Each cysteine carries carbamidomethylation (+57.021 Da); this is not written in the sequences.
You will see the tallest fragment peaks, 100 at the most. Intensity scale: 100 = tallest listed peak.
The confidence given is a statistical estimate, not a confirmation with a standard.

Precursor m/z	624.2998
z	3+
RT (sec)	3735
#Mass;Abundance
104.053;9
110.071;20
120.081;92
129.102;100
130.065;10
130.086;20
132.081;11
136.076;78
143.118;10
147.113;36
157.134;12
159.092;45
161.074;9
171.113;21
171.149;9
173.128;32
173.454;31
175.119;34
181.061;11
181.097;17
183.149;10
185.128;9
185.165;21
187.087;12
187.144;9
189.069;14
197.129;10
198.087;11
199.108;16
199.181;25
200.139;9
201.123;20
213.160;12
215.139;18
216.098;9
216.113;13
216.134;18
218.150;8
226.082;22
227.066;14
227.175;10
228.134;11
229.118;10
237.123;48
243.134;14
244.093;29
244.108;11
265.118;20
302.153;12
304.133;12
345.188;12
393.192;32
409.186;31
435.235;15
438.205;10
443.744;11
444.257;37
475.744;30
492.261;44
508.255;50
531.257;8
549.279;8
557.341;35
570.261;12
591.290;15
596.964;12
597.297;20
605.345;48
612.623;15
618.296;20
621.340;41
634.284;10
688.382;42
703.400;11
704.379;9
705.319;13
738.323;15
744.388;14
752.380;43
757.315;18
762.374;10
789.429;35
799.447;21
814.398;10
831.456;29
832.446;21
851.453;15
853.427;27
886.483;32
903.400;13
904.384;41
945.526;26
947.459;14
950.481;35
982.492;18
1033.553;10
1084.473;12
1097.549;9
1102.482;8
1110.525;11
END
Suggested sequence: QDWSKEFPTMLVSM(+15.99)R
Match confidence: 70%
Close rivals: QDWSKEFPTM(+15.99)LVSMR (30%)
Same sequence; the site is what is uncertain.
From protein: Formate dehydrogenase, catalytic subunit alpha FdhA (fdhA3, A0AA86AQU3) | Position in protein: 803-817 | Taxon: Sulfurospirillum multivorans
Ions assigned under the best match:
- immonium F, 120.081
- y4+, 508.255
- immonium W, 159.092
- y6+, 752.380
- y6-CH4SO+, 688.382
- y5+, 621.340
- b7-NH3+, 904.384
- y4-CH4SO+, 444.257
- y8+, 950.481
- y5-CH4SO+, 557.341
- y7-CH4SO+, 789.429
- y1+, 175.119
- y8-CH4SO+, 886.483
- y3+, 409.186
- y8++, 475.744
- b2+, 244.093
- y7+, 853.427
- b2-H2O+, 226.082
- p-H2O+++, 618.296
- b6-NH3+, 757.315
- b2-NH3+, 227.066
- b7-H2O+, 903.400
- y3-CH4SO+, 345.188
- y8-CH4SO++, 443.744
- y9-CH4SO+, 1033.553
- y13++, 814.398
- immonium M, 104.053
- a2+, 216.098
- y9+, 1097.549
- internal-WSKE, 531.257
- y9++, 549.279
- b9-NH3+, 1102.482

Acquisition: The study's record names Sulfurospirillum multivorans and Sulfurospirillum cavolei NBRC 109482. Sample conditions: material: cells; extract: crude extract, short SDS gel cleanup. Enzyme used for proteolysis: trypsin. MS/MS on Orbitrap Fusion, fragmentation by HCD.